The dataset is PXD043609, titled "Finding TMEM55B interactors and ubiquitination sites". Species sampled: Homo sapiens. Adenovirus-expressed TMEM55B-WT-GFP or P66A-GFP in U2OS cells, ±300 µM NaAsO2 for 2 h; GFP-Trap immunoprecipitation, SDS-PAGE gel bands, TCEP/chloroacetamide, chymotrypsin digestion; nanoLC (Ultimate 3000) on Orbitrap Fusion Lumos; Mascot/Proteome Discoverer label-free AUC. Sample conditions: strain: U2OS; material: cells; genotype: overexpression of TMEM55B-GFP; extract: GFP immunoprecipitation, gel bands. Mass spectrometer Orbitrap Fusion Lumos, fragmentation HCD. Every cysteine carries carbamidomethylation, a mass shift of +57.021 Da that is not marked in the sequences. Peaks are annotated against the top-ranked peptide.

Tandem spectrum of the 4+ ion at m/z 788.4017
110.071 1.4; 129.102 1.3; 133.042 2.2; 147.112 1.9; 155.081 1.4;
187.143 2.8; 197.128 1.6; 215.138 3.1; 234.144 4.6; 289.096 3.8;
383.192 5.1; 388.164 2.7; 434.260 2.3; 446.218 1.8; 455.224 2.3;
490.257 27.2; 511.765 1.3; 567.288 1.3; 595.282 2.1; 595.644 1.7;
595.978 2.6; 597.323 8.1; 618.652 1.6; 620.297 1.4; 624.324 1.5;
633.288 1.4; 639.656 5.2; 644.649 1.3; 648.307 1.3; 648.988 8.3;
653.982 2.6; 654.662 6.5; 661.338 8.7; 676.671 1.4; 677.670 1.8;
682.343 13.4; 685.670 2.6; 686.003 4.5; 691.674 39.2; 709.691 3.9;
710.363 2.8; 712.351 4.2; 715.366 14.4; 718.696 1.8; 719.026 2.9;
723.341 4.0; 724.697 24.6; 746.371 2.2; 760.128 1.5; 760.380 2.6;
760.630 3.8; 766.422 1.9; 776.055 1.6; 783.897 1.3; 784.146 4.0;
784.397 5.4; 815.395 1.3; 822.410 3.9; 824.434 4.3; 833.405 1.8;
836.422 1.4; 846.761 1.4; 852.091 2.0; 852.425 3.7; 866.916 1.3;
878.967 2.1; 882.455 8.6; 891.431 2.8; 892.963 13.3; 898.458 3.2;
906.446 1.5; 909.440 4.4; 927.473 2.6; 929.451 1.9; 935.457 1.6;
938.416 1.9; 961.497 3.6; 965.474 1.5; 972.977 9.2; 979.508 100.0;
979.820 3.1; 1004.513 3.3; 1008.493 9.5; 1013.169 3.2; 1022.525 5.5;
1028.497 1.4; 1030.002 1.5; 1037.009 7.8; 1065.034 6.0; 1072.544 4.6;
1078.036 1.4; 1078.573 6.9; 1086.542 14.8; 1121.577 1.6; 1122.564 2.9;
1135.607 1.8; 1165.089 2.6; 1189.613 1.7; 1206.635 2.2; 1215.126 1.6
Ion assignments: immonium H 110.071 | y1-H2O 129.102 | immonium C(cam) 133.042 | y1 147.112 | PG internal 155.081 | a2 187.143 | b2-H2O 197.128 | b2 215.138 | y2 234.144 | CQ internal 289.096 | PGID internal 383.192 | CQV internal 388.164 | y4 434.260 | b8-H2O++ 446.218 | b8++ 455.224 | y9++ 490.257 | b9++ 511.765 | a5 567.288 | b5 595.282 | b16+++ 595.644 | b16+++ isotope 595.978 | y5 597.323 | PGIDYS internal 633.288 | b17+++ 648.988 | b18+++ 691.674 | y19+++ 710.363 | y6 712.351 | b6 723.341 | b19+++ 724.697 | y27++++ 760.128 | y27++++ isotope 760.380 | y27++++ 2nd isotope 760.630 | b21+++ 776.055 | parent-H2O++++ 783.897 | parent-NH3++++ 784.146 | parent-NH3++++ isotope 784.397 | b7 822.410 | b15++ 824.434 | b23+++ 852.091 | b23+++ isotope 852.425 | y8 882.455 | b8-H2O 891.431 | b16++ 892.963 | y24+++ 898.458 | b24+++ 906.446 | b8 909.440 | b25+++ 935.457 | y9-H2O 961.497 | b17++ 972.977 | y9 979.508 | b9-H2O 1004.513 | y18++ 1008.493 | y27+++ 1013.169 | b9 1022.525 | b18-NH3++ 1028.497 | b18++ 1037.009 | y19++ 1065.034 | b19-NH3++ 1078.036 | y10 1078.573 | b19++ 1086.542 | y20++ 1121.577 | b10 1135.607 | y21++ 1165.089 | b11-NH3 1189.613 | b11 1206.635
Candidate sequences:
  ITENHQVSIIAGRPMHCQVPGIDYSLSK | secure
Mods: only the fixed ones | Formula: C136H220N40O42S2 | Theoretical neutral mass: 3149.5750 Da | Precursor error: +0.8 ppm | Matched intensity: 79% | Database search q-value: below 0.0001